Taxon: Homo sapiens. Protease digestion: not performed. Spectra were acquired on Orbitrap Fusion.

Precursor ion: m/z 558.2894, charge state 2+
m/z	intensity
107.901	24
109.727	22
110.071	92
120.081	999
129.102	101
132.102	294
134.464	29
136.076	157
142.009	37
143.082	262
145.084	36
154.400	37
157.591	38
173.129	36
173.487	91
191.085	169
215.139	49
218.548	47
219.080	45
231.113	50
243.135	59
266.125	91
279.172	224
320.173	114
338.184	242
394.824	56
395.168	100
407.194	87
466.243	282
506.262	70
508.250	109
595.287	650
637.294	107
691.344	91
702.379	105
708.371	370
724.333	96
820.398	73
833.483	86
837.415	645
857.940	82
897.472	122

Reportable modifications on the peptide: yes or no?
Nope.

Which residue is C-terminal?
Leucine or isoleucine [L/I].

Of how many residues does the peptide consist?
9 residues.

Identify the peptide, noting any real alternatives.
#1 SLHQELEFL	99%

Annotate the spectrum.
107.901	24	unassigned
109.727	22	unassigned
110.071	92	Imm-H
120.081	999	Imm-F
129.102	101	unassigned
132.102	294	y1
134.464	29	unassigned
136.076	157	unassigned
142.009	37	unassigned
143.082	262	unassigned
145.084	36	unassigned
154.400	37	unassigned
157.591	38	unassigned
173.129	36	a2
173.487	91	unassigned
191.085	169	unassigned
215.139	49	int EL-CO
218.548	47	unassigned
219.080	45	unassigned
231.113	50	unassigned
243.135	59	int EL
266.125	91	int HQ
279.172	224	y2
320.173	114	b3-H2O
338.184	242	b3
394.824	56	unassigned
395.168	100	int HQE
407.194	87	unassigned
466.243	282	b4
506.262	70	y8-NH3²⁺
508.250	109	int LHQE
595.287	650	b5
637.294	107	unassigned
691.344	91	b6-NH3
702.379	105	unassigned
708.371	370	b6
724.333	96	unassigned
820.398	73	unassigned
833.483	86	unassigned
837.415	645	b7
857.940	82	unassigned
897.472	122	unassigned

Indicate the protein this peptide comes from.
Ski oncogene (SKI, P12755), residues 586 to 594.

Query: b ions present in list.
b3, b4, b5, b6 and b7.

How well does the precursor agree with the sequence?
Using the theoretical m/z of 558.2902, one obtains an error of -1.5 ppm.

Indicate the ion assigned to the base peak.
m/z: 120.081 | Ion: Imm-F | Description: the immonium ion of phenylalanine